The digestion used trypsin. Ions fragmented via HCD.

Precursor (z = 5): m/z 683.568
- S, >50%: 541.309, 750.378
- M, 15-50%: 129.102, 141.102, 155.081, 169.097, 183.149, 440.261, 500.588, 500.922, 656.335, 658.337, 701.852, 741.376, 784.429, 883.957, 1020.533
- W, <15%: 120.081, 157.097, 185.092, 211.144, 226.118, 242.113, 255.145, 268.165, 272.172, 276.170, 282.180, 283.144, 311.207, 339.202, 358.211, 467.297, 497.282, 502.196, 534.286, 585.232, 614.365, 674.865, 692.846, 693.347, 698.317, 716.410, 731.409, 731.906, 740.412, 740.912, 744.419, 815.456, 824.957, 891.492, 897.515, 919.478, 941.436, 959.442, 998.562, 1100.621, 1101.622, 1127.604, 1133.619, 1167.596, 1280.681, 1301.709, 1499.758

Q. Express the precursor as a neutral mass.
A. In daltons, 3412.804, from (m/z − 1.00728) × 5.

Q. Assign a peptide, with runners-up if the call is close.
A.
1. APIFMRVPFLEFKAPGIPSGMETLKDTPAPR (secure)

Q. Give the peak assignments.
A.
- 272.172: y2
- 440.261: y4
- 541.309: y5
- 656.335: y6
- 784.429: y7
- 897.515: y8
- 998.562: y9
- 1127.604: y10
- 658.337: y12++
- 701.852: y13++
- 1499.758: y14
- 750.378: y14++
- 500.588: y14+++
- 883.957: y17++
- 919.478: y18++
- 169.097: b2
- 282.180: b3
- 815.456: b7
- 1301.709: b11
- 255.145: y2-NH3
- 692.846: y13-H2O++
- 741.376: y14-H2O++
- 141.102: a2
- 155.081: int PG
- 157.097: int PS-CO
- 183.149: int PI-CO
- 185.092: int PS
- 211.144: int PI
- 226.118: int APG
- 242.113: int PSG
- 268.165: int PGI
- 276.170: int FK
- 339.202: int APGI
- 358.211: int PIF
- 502.196: int PSGME
- 534.286: int FMRV
- 744.419: int PIFMRV
- 120.081: F immonium
- 500.922: y14+++ isotope
- 693.347: y13-H2O++ isotope

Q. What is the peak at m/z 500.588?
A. The peak at m/z 500.588 is the ion y14+++, which here means the last 14 residues (PSGMETLKDTPAPR), charge 3+.

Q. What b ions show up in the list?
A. b2, b3, b7 and b11.

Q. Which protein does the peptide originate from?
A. Sulfotransferase 1A1 (SULT1A1, P50225), residues 73 to 103.

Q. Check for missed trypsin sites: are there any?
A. The count is 3, after R6, K13 and K25.